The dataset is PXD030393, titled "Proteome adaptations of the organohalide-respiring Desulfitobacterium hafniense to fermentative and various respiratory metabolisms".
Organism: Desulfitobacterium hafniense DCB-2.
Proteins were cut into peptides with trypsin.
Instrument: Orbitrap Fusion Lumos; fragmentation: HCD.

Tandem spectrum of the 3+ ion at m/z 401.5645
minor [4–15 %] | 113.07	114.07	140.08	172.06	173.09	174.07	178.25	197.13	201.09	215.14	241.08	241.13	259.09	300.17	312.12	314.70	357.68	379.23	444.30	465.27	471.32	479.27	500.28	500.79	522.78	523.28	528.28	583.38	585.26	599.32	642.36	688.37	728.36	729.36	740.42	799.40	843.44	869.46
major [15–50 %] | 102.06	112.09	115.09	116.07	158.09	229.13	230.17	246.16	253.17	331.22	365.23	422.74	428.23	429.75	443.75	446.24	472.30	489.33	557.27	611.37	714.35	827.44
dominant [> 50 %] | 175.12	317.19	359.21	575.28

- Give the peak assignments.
    175.12 y(1) +R
  246.16 y(2) +A
  317.19 y(3) +A
  446.24 y(4) +E
  575.28 y(5) +E
  422.74 y(7)²⁺ +LR
  359.21 b(1) +[TMT6plex]-E
  472.30 b(2) +L
  314.70 b(3)²⁺ +R
  379.23 b(4)²⁺ +E
  443.75 b(5)²⁺ +E
  479.27 b(6)²⁺ +A
  158.09 y(1)-NH3
  229.13 y(2)-NH3
  300.17 y(3)-NH3
  428.23 y(4)-H2O
  557.27 y(5)-H2O
  714.35 y(6)-NH3
  357.68 y(6)-NH3²⁺
  827.44 y(7)-NH3
  611.37 b(3)-NH3
  740.42 b(4)-NH3
  869.46 b(5)-NH3
  331.22 a(1)
  444.30 a(2)
  173.09 int EA-CO
  201.09 int EA
  241.08 int EE-H2O
  259.09 int EE
  528.28 int LREE
  102.06 Imm-E
  112.09 Imm-R-NH3
  230.17 whole tag

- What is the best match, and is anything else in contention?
  [TMT6plex]-ELREEAAR
Conf.: 0.99

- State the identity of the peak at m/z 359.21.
  The peak at m/z 359.21 belongs to b(1), i.e. the first residue (E), charge 1+.

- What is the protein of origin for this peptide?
  Transketolase domain protein (Dhaf_4745, B8FYY8), residues 268 to 275.

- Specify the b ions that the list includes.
  b1, b2, b3, b4, b5 and b6.

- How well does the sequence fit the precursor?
  Expected m/z 401.5612; deviation +8.2 ppm.